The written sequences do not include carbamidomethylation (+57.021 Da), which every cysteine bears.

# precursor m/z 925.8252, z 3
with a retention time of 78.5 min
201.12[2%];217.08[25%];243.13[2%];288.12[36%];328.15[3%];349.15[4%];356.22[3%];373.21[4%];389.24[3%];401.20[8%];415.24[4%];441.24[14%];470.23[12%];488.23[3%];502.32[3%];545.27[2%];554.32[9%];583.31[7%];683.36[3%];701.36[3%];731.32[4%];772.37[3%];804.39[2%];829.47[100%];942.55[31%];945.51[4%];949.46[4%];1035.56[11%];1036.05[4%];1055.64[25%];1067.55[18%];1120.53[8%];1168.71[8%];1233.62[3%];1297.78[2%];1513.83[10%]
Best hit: SEALSIANYAK[+114.0429]SEEILIPTEIIEK
Confidence in the match: high
Alternative assignments: none found
Mods: a diglycine remnant of ubiquitin on K11
Chemical formula: C123H203N29O43
Theoretical neutral mass: 2774.4590 Da
Error: -1.9 ppm
Share of listed intensity explained: 84%
Backbone bonds with an ion: 12 of 23
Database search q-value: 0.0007
From protein: C3H1-type domain-containing protein (Zc3h7a, Q3UBH9)
Measured neutral mass: 2774.454 Da
Specificity: one end was not made by the enzyme
Peak labels: internal-LS 201.12; b(2) 217.08; internal-EI 243.13; b(3) 288.12; internal-PTE 328.15; internal-ANY 349.15; internal-EIL 356.22; a(4) 373.21; y(3) 389.24; b(4) 401.20; y(7)++ 415.24; internal-IPTE 441.24; b(5)-H2O 470.23; b(5) 488.23; y(4) 502.32; internal-PTEII 554.32; b(6)-H2O 583.31; internal-PTEIIE 683.36; b(14)++ 804.39; y(7) 829.47; y(8) 942.55; b(9) 949.46; y(9) 1055.64; y(10) 1168.71; y(13) 1513.83

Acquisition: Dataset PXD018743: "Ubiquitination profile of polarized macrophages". The sample is from Mus musculus. The sample: material: macrophages; treatment: lipopolysaccharide; extract: K-ε-GG ubiquitin remnant peptide enrichment. Proteolysis: trypsin. Data were collected with HCD fragmentation on Q Exactive.